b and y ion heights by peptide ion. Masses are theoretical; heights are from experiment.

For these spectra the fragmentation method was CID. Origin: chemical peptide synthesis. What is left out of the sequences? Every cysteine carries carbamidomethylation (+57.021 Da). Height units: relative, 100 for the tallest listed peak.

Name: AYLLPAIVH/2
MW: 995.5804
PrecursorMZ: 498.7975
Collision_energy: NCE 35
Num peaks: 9
235.1077 24 b2
268.6632 2 y5++
348.1918 38 b3
368.2292 1 y3
381.7473 5 y7++
461.2758 59 b4
536.3191 100 y5
649.4032 38 y6
762.4872 50 y7

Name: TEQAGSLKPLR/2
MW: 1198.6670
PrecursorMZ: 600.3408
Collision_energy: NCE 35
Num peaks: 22
175.1190 6 y1
231.0975 11 b2
288.2030 2 y2
357.2371 5 y6++
359.1561 15 b3
385.2558 86 y3
421.2664 9 y8++
430.1932 14 b4
456.7429 1 b9++
485.2956 100 y9++
487.2147 6 b5
513.3508 42 y4
549.8170 18 y10++
574.2467 6 b6
626.4348 25 y5
687.3308 13 b7
713.4669 27 y6
770.4883 82 y7
815.4258 6 b8
841.5254 67 y8
969.5840 30 y9
1025.5626 8 b10

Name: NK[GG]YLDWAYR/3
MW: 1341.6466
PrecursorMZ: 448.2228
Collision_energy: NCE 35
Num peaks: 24
169.5948 2 y2++
175.1190 4 y1
205.1133 4 y3++
260.6294 7 b3++
298.1530 56 y4++
317.1714 12 b4++
338.1823 100 y2
355.6665 24 y5++
357.1881 38 b2
374.6848 39 b5++
409.2194 97 y3
412.2085 8 y6++
467.7245 47 b6++
493.7402 73 y7++
503.2431 38 b7++
520.2514 14 b3
584.7747 9 b8++
595.2987 40 y4
614.8091 10 y8++
633.3355 35 b4
710.3256 19 y5
748.3624 32 b5
823.4097 1 y6
934.4418 2 b6

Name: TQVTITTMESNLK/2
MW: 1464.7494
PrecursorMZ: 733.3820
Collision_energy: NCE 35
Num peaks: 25
230.1135 18 b2
260.1969 2 y2
329.1819 16 b3
374.2398 7 y3
430.2296 8 b4
461.2718 17 y4
462.2288 4 y8++
543.3137 16 b5
569.2946 2 y10++
590.3144 20 y5
618.8289 9 y11++
644.3614 10 b6
682.8582 4 y12++
721.3549 20 y6
745.4091 3 b7
822.4026 32 y7
876.4495 8 b8
923.4503 100 y8
1005.4921 9 b9
1036.5343 24 y9
1092.5242 6 b10
1137.5820 60 y10
1206.5671 3 b11
1236.6504 50 y11
1319.6511 6 b12

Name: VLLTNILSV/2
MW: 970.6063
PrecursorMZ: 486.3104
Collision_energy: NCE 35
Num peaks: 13
205.1183 63 y2
213.1598 10 b2
318.2024 40 y3
326.2438 11 b3
427.2915 47 b4
431.2864 18 y4
541.3344 20 b5
545.3293 9 y5
646.3770 13 y6
654.4185 67 b6
759.4611 8 y7
767.5026 100 b7
854.5346 42 b8

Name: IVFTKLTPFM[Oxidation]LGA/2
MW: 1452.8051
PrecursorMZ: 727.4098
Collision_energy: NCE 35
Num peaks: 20
260.1605 1 y3
407.1959 1 y4
461.2758 1 b4
554.2643 2 y5
589.3708 5 b5
597.8332 4 b10++
621.3336 11 y11++
651.3171 100 y6
654.3752 13 b11++
682.8860 15 b12++
702.4549 11 b6
752.3647 11 y7
803.5026 96 b7
865.4488 4 y8
900.5553 1 b8
993.5438 2 y9
1047.6238 2 b9
1094.5914 2 y10
1194.6592 7 b10
1241.6599 6 y11

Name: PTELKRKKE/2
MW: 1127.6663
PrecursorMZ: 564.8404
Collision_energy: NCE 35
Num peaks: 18
199.1077 2 b2
276.1554 3 y2
328.1503 5 b3
344.7269 1 y5++
401.2689 4 y6++
404.2504 3 y3
427.2664 7 b7++
441.2344 4 b4
465.7902 7 y7++
491.3138 100 b8++
516.3140 17 y8++
560.3515 2 y4
688.4464 8 y5
725.4304 4 b6
801.5305 10 y6
853.5254 11 b7
930.5731 6 y7
1031.6207 2 y8

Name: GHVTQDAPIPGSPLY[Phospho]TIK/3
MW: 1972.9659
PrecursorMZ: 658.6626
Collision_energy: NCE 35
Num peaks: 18
395.2037 2 b4
403.6932 6 b8++
407.7092 1 y6++
451.2252 2 y7++
460.2352 9 b9++
528.2623 100 y9++
537.2723 1 b11++
580.7884 4 b12++
629.3148 1 b13++
633.3307 8 y11++
638.2892 2 b6
709.3264 5 b7
807.3716 1 b15++
814.4110 3 y6
901.4431 2 y7
914.4375 1 b17++
919.4632 33 b9
1055.5173 11 y9

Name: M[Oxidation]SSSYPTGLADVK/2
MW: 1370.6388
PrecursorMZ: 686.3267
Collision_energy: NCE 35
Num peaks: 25
235.0747 9 b2
246.1812 5 y2
322.1067 3 b3
361.2082 3 y3
400.7292 2 y8++
409.1388 3 b4
432.2453 10 y4
482.2609 1 y9++
525.7769 3 y10++
545.3293 3 y5
569.2930 1 y11++
572.2021 13 b5
602.3508 6 y6
612.8090 2 y12++
669.2549 15 b6
703.3985 3 y7
800.4512 100 y8
940.4081 4 b9
963.5146 17 y9
1011.4452 3 b10
1050.5466 20 y10
1126.4722 7 b11
1137.5786 13 y11
1224.6107 2 y12
1225.5405 4 b12